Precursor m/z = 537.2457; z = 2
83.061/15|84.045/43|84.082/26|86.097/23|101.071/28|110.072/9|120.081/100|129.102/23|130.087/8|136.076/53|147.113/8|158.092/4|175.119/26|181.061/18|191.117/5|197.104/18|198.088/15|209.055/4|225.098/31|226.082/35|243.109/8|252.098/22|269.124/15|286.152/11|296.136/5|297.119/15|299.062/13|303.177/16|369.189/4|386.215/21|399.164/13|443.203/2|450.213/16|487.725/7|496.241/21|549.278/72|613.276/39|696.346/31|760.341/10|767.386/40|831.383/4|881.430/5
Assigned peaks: y1 at 175.119; y2 at 303.177; y3 at 450.213; y4 at 613.276; y5 at 760.341; y6 at 831.383; b2 at 243.109; y1-NH3 at 158.092; y3-CH4SO at 386.215; y4-CH4SO at 549.278; y5-CH4SO at 696.346; y6-CH4SO at 767.386; y7-CH4SO at 881.430; b2-H2O at 225.098; b2-NH3 at 226.082; b3-H2O at 296.136; b3-NH3 at 297.119; b4-H2O at 443.203; a1 at 101.071; a3 at 286.152; immonium Q-NH3 at 84.045; immonium F at 120.081; immonium Y at 136.076
Plausible peptides:
* QNAFYM[Oxidation]QR: 99%
Modifications: oxidation on M6
Formula: C46H68N14O14S
Calculated monoisotopic mass: 1072.4760 Da
Precursor mass error: +0.8 ppm
Intensity explained: 70%
Bond coverage: 6 of 7
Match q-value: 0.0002
Precursor neutral mass: 1072.477 Da

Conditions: Species sampled: Arabidopsis thaliana. Sample details: strain: Col-0; material: roots; treatment: naphthyl acetic acid; dose: 5 µM; time: 3 days after treatment (17 days growth); medium: 0.3x Murashige and Skoog, 1% sucrose, liquid; extract: anti-GFP co-immunoprecipitation of crosslinked microsomes. Cleaved with trypsin. Analysis was carried out on Q Exactive.